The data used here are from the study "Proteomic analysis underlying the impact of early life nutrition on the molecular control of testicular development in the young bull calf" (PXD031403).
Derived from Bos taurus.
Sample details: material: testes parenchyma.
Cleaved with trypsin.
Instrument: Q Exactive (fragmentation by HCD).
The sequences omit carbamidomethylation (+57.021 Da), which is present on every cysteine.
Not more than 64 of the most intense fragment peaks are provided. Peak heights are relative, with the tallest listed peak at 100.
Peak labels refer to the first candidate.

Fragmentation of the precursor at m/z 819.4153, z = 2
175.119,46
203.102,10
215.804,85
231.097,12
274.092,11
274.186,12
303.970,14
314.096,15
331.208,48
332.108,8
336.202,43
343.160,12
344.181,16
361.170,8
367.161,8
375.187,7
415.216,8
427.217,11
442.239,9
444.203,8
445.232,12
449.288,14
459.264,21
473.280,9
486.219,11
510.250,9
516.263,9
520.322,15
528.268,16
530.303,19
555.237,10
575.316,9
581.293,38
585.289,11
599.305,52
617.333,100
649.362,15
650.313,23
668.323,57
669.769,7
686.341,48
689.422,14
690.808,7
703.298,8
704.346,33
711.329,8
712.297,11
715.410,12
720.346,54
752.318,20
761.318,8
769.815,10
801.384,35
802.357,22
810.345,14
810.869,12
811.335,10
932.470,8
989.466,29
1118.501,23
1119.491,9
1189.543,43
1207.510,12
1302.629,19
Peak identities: 175.119 [y_1]; 274.186 [y_2]; 314.096 [int. ESD-H2O]; 332.108 [int. ESD]; 336.202 [b_3]; 449.288 [b_4]; 473.280 [y_4]; 520.322 [b_5]; 649.362 [b_6]; 711.329 [y_14-H2O++]; 720.346 [y_14++]; 989.466 [y_10]; 1118.501 [y_11]; 1189.543 [y_12]; 1302.629 [y_13]
Sequence: VVHLAEGGAESDQAVR
How sure: secure
PTMs: none; Formula: C68H112N22O25; Monoisotopic mass: 1636.8169 Da; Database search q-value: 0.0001; Source protein: Protein FAM234A (FAM234A, Q2HJE5); Measured neutral mass: 1636.816 Da